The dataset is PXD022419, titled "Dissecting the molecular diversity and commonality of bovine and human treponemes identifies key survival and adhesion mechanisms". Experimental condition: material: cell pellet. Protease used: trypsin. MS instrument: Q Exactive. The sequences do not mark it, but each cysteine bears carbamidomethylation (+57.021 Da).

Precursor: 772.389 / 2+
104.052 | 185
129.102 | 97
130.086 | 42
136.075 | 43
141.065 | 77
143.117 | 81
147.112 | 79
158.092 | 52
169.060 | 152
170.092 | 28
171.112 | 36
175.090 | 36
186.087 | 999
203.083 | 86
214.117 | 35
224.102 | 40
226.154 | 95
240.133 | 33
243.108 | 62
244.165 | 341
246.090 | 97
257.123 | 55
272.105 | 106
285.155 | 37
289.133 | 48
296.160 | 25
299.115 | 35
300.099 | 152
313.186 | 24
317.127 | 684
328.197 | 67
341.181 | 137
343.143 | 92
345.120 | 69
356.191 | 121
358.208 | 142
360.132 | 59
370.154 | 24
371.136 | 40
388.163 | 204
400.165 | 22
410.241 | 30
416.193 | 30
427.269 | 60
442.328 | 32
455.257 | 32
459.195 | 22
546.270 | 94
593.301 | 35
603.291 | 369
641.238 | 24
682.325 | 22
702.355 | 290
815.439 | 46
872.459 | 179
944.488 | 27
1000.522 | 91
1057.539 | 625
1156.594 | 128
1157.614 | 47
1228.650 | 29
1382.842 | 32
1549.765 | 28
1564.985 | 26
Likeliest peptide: ANMAVGGAGIVGGMNPK (prob. 0.99)
Modified residues: none | Formula: C64H110N20O20S2 | Theoretical neutral mass: 1542.7647 Da | Bonds covered: 13 of 16 | From protein: Glutaconyl-CoA decarboxylase subunit alpha (HMPREF9195_01433, A0AA87TER5) | Precursor neutral mass: 1542.763 Da | Residues whose order the peaks leave open: A1-N2, G7-A8, G13-M14
Annotation:
mz,ion
104.052,imm. M
129.102,y1-H2O+
130.086,y1-NH3+
143.117,AV-CO internal
147.112,y1+
158.092,a2+
169.060,b2-NH3+
171.112,AV internal
175.090,MA-CO internal
186.087,b2+
203.083,MA internal
214.117,VGG internal
226.154,y2-H2O+
243.108,GGAG internal
244.165,y2+
246.090,NM internal
285.155,AVGG internal
289.133,a3+
299.115,b3-H2O+
300.099,b3-NH3+
317.127,b3+
341.181,y3-NH3+
343.143,MNP internal
358.208,y3+
360.132,GGMN internal
370.154,b4-H2O+
371.136,b4-NH3+
388.163,b4+
400.165,GMNP internal
416.193,NMAV internal
546.270,y5+
603.291,y6+
702.355,y7+
815.439,y8+
872.459,y9+
1000.522,y11+
1057.539,y12+
1156.594,y13+